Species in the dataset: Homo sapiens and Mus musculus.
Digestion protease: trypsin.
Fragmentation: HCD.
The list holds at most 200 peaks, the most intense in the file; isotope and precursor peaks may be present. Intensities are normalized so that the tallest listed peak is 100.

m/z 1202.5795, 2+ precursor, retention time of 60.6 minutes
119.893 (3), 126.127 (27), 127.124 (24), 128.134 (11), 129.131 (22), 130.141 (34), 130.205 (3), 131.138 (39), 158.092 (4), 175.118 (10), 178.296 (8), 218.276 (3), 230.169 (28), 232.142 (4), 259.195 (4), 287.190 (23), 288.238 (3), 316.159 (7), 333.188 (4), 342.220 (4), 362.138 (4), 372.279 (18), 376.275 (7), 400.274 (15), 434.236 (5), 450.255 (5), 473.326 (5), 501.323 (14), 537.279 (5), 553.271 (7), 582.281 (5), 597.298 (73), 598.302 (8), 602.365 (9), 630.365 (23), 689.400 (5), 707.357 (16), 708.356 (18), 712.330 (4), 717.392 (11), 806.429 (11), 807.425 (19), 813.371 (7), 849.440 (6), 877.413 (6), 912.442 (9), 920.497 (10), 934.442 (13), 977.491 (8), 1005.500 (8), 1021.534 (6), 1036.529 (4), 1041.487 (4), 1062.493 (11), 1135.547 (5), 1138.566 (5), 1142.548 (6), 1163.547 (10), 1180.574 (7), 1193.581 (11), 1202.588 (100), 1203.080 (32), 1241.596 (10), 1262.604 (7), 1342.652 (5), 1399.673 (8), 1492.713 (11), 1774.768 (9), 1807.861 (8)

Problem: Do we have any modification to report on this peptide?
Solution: Yes, modified as follows: a TMT 6/10/11-plex tag on the N-terminus and carbamidomethylation on C6.

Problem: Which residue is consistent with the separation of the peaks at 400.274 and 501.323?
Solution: A gap of 101.049 fits threonine (T), residue mass 101.048.

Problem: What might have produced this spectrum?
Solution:
* [TMT6plex]-GLTESC[Carbamidomethyl]GAGTVTEVTDYTTGR: 0.99

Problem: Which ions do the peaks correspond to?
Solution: y1 = 175.118, y2 = 232.142, y3 = 333.188, y4 = 434.236, y5 = 597.298, y6 = 712.330, y7 = 813.371, y8 = 912.442, y9 = 1041.487, y10 = 1142.548, y11 = 1241.596, y12 = 1342.652, y13 = 1399.673, y17 = 1774.768, b1 = 287.190, b2 = 400.274, b3 = 501.323, b4 = 630.365, b5 = 717.392, b6 = 877.413, b7 = 934.442, b8 = 1005.500, b9 = 1062.493, b10 = 1163.547, b11 = 1262.604, b13 = 1492.713, b16 = 1807.861, y1-NH3 = 158.092, y3-NH3 = 316.159, a1 = 259.195, a2 = 372.279, a3 = 473.326, a5 = 689.400, a8 = 977.491, prec-H2O++ = 1193.581, cleaved tag = 230.169, tag reporter = 126.127, tag reporter = 127.124, tag reporter = 128.134, tag reporter = 129.131, tag reporter = 130.141, tag reporter = 131.138, y5 isotope = 598.302

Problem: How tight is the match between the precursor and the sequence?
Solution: Calculated m/z: 1202.5786; error: +0.7 ppm.

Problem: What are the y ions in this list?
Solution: y1, y2, y3, y4, y5, y6, y7, y8, y9, y10, y11, y12, y13 and y17.

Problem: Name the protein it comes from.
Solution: Long-chain-fatty-acid--CoA ligase 4 (ACSL4, O60488, Homo sapiens), residues 467 to 487; the same sequence is also encoded elsewhere (other genes: 1).

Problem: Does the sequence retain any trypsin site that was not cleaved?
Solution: No missed sites.